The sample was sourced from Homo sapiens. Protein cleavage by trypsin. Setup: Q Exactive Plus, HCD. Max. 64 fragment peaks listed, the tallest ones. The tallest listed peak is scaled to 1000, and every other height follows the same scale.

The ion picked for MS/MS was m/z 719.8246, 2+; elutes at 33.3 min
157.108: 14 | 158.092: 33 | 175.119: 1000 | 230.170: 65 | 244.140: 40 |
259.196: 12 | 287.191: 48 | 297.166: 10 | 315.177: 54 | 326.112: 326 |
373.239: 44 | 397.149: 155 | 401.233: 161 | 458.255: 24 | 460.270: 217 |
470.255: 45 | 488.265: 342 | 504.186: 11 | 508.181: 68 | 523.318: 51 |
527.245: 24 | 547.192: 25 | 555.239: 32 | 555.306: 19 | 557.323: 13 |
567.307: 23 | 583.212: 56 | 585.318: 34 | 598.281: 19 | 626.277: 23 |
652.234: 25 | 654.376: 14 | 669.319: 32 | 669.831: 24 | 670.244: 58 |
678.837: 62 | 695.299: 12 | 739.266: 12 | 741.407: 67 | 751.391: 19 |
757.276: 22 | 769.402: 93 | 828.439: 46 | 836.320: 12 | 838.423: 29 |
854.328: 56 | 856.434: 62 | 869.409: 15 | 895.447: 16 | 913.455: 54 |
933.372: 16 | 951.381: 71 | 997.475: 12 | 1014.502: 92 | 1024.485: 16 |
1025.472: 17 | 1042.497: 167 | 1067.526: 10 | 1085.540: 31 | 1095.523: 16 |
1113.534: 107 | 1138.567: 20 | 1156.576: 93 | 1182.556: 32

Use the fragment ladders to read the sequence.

The precursor has m/z 719.8246 and charge 2+, which gives a neutral mass of 1437.635 Da.

From a start of water plus a proton (19.018), the y ions read from the C-terminal end:
y1 175.119: +156.101 = R
y2 326.112: +150.993 = C(+47.98)
y3 397.149: +71.037 = A
y 583.212: +186.063 = possibly W, or A + D, or E + G
y 670.244: +87.032 = S
y 757.276: +87.032 = S
y 854.328: +97.052 = P
y 951.381: +97.053 = P
How far from the last y ion to MH+? 487.26 = tentatively E + E, after taking off the terminal +229.16

b ions in order from the N-terminus, measured from a proton (1.007):
b1 287.191: +286.184 = G with the terminal +229.16
b2 401.233: +114.042 = N
b3 488.265: +87.032 = S
b4 585.318: +97.053 = P
b6 769.402: +184.084 = possibly P + S
b7 856.434: +87.032 = S
b8 913.455: +57.021 = G
b9 1042.497: +129.042 = E
b10 1113.534: +71.037 = A
The whole peptide (MH+ - H2O) lies 307.10 above the last b ion, matching possibly C(+57.02) + F

The spectrum is assigned to [+229.1629]-GNSPPSSGEAC[+47.9847]R, calculated mass 1437.636 Da.

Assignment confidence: very likely, 90%
Fragment annotation:
y(1)-H2O 157.108
y(1)-NH3 158.092
y(1) 175.119
tag ion 230.170
a(1) 259.196
b(1) 287.191
y(2) 326.112
a(2) 373.239
y(3) 397.149
b(2) 401.233
a(3) 460.270
b(3)-H2O 470.255
b(3) 488.265
y(4)-H2O 508.181
int. PPSSGE 555.239
a(4) 557.323
b(4)-H2O 567.307
y(5) 583.212
b(4) 585.318
y(6)-H2O 652.234
y(6) 670.244
y(7)-H2O 739.266
a(6) 741.407
b(6)-H2O 751.391
y(7) 757.276
b(6) 769.402
a(7) 828.439
y(8)-H2O 836.320
b(7)-H2O 838.423
y(8) 854.328
b(7) 856.434
b(8)-H2O 895.447
b(8) 913.455
y(9)-H2O 933.372
y(9) 951.381
a(9) 1014.502
b(9)-H2O 1024.485
b(9)-NH3 1025.472
b(9) 1042.497
a(10) 1085.540
b(10)-H2O 1095.523
b(10) 1113.534